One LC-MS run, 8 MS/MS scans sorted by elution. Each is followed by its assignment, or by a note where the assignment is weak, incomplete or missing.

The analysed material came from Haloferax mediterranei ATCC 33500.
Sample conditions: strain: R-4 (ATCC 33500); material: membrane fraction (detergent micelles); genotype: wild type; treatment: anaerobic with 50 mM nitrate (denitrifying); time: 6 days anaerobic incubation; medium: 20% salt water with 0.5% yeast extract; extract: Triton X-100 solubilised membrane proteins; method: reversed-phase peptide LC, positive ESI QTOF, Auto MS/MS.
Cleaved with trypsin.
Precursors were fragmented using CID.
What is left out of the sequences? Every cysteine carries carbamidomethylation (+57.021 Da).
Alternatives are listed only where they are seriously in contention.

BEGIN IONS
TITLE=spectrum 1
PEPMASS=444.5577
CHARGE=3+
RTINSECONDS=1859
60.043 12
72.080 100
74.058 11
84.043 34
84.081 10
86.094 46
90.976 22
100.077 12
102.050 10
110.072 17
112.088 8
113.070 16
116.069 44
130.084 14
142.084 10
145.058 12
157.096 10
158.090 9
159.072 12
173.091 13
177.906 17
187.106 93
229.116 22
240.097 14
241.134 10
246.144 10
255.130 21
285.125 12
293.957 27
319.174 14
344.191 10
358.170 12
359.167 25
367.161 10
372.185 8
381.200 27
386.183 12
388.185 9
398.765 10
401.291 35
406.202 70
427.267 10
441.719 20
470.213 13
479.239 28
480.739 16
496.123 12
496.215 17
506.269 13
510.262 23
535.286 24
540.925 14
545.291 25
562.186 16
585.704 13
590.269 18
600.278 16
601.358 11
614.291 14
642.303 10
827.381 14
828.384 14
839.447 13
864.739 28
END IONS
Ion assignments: [(319.174, "y3"), (406.202, "y4"), (381.200, "y8^2"), (642.303, "b6"), (827.381, "b8"), (158.090, "y1-NH3"), (388.185, "y4-H2O"), (372.185, "y8-H2O^2"), (187.106, "a2"), (60.043, "imm. S"), (72.080, "imm. V"), (84.043, "imm. E-H2O"), (828.384, "b8 M+1")]
Peptide candidates:
- DVVEQANAVSGSR (90%)
Monoisotopic mass: 1330.6477 Da
Matched intensity: 33%
Precursor neutral mass: 1330.651 Da
Order not shown by the fragments: D1-Q5, N7-A8, G11-R13

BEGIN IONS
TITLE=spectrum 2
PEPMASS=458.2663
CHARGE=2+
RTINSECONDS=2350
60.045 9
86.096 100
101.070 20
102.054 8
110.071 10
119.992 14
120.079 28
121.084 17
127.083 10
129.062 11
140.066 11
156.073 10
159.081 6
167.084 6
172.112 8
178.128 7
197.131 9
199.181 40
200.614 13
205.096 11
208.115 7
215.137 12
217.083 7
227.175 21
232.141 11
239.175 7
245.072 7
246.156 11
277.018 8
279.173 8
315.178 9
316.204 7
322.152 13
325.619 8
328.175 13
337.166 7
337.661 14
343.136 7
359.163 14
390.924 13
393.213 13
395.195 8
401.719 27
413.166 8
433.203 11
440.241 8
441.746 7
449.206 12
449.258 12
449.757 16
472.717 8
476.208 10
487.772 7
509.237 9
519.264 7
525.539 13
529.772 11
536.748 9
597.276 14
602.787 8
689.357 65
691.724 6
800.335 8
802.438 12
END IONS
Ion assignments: [(246.156, "y2"), (689.357, "y6"), (802.438, "y7"), (401.719, "y7^2"), (227.175, "b2"), (393.213, "y7-NH3^2"), (199.181, "a2"), (449.258, "precursor-H2O^2"), (449.757, "precursor-NH3^2"), (60.045, "imm. S"), (86.096, "imm. L/I"), (101.070, "imm. Q")]
Peptide candidates:
- LLSQLDAR (80%)
Precursor neutral mass: 914.518 Da

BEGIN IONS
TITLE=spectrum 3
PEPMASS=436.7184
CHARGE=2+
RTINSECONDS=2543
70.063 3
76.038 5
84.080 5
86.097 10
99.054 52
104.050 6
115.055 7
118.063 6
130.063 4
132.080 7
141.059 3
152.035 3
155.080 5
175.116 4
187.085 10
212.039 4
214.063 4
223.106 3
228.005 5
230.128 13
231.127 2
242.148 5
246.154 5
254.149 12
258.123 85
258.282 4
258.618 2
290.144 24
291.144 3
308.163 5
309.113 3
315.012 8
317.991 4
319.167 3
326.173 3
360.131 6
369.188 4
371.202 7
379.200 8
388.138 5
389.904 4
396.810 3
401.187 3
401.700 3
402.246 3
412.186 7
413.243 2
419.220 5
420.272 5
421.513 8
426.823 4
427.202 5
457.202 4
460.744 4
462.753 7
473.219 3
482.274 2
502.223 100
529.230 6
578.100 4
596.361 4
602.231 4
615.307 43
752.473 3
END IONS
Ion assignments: [(175.116, "y1"), (290.144, "y2"), (502.223, "y4"), (615.307, "y5"), (258.123, "b2"), (371.202, "b3"), (230.128, "a2"), (70.063, "imm. P"), (86.097, "imm. L/I")]
Peptide candidates:
- AWLPDDR (90%)
Monoisotopic mass: 871.4188 Da
Matched intensity: 48%
Precursor neutral mass: 871.422 Da
Order not shown by the fragments: A1-W2, P4-D5

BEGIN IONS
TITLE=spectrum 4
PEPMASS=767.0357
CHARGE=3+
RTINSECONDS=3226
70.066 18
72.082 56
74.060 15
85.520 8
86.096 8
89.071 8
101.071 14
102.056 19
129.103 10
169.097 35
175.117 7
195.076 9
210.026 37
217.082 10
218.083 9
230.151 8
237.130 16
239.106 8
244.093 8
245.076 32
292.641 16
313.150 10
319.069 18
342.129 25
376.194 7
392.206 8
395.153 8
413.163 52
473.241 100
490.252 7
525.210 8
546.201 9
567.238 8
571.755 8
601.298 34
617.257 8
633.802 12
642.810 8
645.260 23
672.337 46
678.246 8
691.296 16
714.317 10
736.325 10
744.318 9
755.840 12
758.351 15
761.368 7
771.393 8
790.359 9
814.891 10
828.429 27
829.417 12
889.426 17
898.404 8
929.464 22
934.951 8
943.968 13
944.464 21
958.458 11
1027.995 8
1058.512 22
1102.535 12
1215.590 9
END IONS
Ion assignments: [(175.117, "y1"), (376.194, "y4"), (473.241, "y5"), (237.130, "y5^2"), (601.298, "y6"), (672.337, "y7"), (771.393, "y8"), (828.429, "y9"), (929.464, "y10"), (1058.512, "y11"), (943.968, "y19^2"), (1027.995, "y21^2"), (245.076, "b2"), (342.129, "b3"), (413.163, "b4"), (567.238, "b6"), (714.317, "b7"), (292.641, "y6-NH3^2"), (934.951, "y19-H2O^2"), (395.153, "b4-H2O"), (217.082, "a2"), (761.368, "precursor-NH3^3"), (169.097, "internal-PA"), (70.066, "imm. P"), (72.082, "imm. V"), (74.060, "imm. T"), (101.071, "imm. Q"), (102.056, "imm. E"), (944.464, "y19^2 M+1")]
Peptide candidates:
- DEPAPGFQQATVETGVAQPGGSR (99%)
Monoisotopic mass: 2298.0877 Da
Matched intensity: 63%
Precursor neutral mass: 2298.085 Da
Order not shown by the fragments: D1-E2, P5-G6, Q8-V12, G20-S22

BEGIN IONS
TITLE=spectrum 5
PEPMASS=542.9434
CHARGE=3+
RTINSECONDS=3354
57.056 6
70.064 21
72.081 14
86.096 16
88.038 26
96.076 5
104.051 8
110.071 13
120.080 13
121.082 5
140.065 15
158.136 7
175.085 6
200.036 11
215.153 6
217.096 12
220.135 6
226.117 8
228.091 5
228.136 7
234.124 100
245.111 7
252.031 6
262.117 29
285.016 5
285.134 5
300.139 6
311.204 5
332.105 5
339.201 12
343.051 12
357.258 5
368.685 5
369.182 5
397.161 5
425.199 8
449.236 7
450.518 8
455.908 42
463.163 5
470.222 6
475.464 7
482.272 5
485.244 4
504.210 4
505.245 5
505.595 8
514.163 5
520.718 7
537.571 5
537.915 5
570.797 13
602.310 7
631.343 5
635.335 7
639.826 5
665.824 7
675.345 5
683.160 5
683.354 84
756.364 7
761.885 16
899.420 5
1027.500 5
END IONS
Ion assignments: [(631.343, "y7"), (1027.500, "y10"), (570.797, "y11^2"), (683.354, "y13^2"), (262.117, "b2"), (505.245, "y10-H2O^2"), (234.124, "a2"), (226.117, "internal-PQ"), (339.201, "internal-PQI"), (397.161, "internal-QMH"), (70.064, "imm. P"), (86.096, "imm. L/I"), (104.051, "imm. M"), (110.071, "imm. H"), (120.080, "imm. F")]
Peptide candidates:
- NFPQIQMHGGSAAIR (90%)
Monoisotopic mass: 1625.8096 Da
Matched intensity: 47%
Precursor neutral mass: 1625.808 Da
Order not shown by the fragments: N1-F2, P3-Q4, Q6-H8, G9-R15

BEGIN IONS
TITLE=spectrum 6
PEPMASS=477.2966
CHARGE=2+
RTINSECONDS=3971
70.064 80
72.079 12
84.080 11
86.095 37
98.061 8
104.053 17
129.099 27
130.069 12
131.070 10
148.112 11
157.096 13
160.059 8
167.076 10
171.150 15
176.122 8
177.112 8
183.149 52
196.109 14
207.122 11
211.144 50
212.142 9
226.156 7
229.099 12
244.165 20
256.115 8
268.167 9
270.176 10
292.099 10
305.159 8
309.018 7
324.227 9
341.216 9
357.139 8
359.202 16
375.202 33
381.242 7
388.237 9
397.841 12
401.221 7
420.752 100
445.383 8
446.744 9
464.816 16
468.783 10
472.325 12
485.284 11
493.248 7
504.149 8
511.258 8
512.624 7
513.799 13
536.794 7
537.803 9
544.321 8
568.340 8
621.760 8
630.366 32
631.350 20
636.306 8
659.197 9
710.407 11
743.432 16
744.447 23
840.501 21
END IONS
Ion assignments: [(244.165, "y2"), (375.202, "y3"), (630.366, "y6"), (840.501, "y8"), (420.752, "y8^2"), (211.144, "b2"), (324.227, "b3"), (226.156, "y2-H2O"), (183.149, "a2"), (468.783, "precursor-NH3^2"), (157.096, "internal-GV"), (229.099, "internal-MP"), (268.167, "internal-PIG"), (70.064, "imm. P"), (72.079, "imm. V"), (84.080, "imm. K-NH3"), (86.095, "imm. L/I"), (104.053, "imm. M")]
Peptide candidates:
- LPIGVVMPK (98%)
Monoisotopic mass: 952.5780 Da
Matched intensity: 52%
Precursor neutral mass: 952.579 Da
Order not shown by the fragments: G4-V6, P8-K9

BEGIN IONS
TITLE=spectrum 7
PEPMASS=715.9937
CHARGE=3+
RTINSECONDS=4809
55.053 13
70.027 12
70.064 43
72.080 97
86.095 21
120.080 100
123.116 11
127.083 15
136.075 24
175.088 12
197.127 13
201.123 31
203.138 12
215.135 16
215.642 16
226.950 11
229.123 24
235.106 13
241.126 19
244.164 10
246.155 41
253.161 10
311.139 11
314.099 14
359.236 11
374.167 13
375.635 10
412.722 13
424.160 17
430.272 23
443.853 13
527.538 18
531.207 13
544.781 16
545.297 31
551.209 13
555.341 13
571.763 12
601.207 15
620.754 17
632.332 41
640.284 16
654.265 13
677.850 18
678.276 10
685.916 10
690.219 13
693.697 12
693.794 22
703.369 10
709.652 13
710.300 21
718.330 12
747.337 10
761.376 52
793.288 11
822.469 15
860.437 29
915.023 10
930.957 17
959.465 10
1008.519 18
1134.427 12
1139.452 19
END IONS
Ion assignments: [(246.155, "y2"), (359.236, "y3"), (430.272, "y4"), (215.642, "y4^2"), (545.297, "y5"), (632.332, "y6"), (761.376, "y7"), (860.437, "y8"), (718.330, "y13^2"), (654.265, "b5"), (1139.452, "b10"), (229.123, "y2-NH3"), (374.167, "b3-H2O"), (201.123, "a2"), (710.300, "precursor-NH3^3"), (70.064, "imm. P"), (72.080, "imm. V"), (86.095, "imm. L/I"), (120.080, "imm. F"), (136.075, "imm. Y")]
Peptide candidates:
- EVYFDGPTDDFVESDALAR (99%)
Monoisotopic mass: 2144.9538 Da
Matched intensity: 53%
Precursor neutral mass: 2144.959 Da
Order not shown by the fragments: E1-D5, P7-D10, A18-R19

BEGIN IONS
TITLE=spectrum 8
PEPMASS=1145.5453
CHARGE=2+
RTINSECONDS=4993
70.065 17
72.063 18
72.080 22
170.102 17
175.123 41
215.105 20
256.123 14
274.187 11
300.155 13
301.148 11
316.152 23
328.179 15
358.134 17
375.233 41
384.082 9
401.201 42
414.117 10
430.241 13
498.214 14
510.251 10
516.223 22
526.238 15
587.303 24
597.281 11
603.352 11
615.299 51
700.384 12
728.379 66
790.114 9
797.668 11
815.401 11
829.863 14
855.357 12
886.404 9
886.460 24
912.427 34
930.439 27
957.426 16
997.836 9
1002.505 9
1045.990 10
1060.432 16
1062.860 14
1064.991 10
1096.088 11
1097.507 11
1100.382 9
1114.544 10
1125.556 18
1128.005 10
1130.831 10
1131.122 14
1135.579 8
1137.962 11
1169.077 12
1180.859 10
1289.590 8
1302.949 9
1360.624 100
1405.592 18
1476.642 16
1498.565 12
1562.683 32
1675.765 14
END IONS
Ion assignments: [(274.187, "y2"), (375.233, "y3"), (603.352, "y5"), (886.460, "y8"), (1360.624, "y12"), (1562.683, "y14"), (1675.765, "y15"), (300.155, "b3"), (401.201, "b4"), (516.223, "b5"), (615.299, "b6"), (728.379, "b7"), (815.401, "b8"), (930.439, "b9"), (1289.590, "b12"), (829.863, "y15-NH3^2"), (498.214, "b5-H2O"), (597.281, "b6-H2O"), (912.427, "b9-H2O"), (587.303, "a6"), (700.384, "a7"), (70.065, "imm. P"), (72.080, "imm. V")]
Peptide candidates:
- EAVTDVLSDPDFDPDAEVTVR (98%)
Monoisotopic mass: 2289.0649 Da
Matched intensity: 53%
Precursor neutral mass: 2289.076 Da
Order not shown by the fragments: E1-V3, P10-F12, P14-A16, E17-V18, V20-R21